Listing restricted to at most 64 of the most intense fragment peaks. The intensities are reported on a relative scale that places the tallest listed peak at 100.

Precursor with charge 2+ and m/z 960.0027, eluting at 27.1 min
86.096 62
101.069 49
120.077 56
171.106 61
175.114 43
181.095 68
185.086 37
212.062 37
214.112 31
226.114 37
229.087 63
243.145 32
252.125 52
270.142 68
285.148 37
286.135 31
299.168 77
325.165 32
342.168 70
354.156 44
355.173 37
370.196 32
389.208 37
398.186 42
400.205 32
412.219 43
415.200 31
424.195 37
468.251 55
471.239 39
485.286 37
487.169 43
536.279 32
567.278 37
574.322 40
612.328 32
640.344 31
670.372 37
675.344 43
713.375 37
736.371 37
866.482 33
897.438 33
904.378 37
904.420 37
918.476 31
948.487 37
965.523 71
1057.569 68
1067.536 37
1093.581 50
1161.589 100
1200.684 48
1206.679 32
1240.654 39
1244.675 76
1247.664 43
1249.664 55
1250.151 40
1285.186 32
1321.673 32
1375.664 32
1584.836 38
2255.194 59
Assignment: NALLWDLQN[+0.9840]GLSALYAR
ID confidence: 65%
Could also be: other, 35%
Identified fragments:
86.096,immonium L/I
175.114,y1
299.168,b3
713.375,b6
948.487,y9-NH3
965.523,y9
1093.581,y10
1206.679,y11
1321.673,y12

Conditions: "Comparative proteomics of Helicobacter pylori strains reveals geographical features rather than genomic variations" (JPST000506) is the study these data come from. Sample details: organism: Helicobacter pylori. The peptides come from proteins digested with trypsin.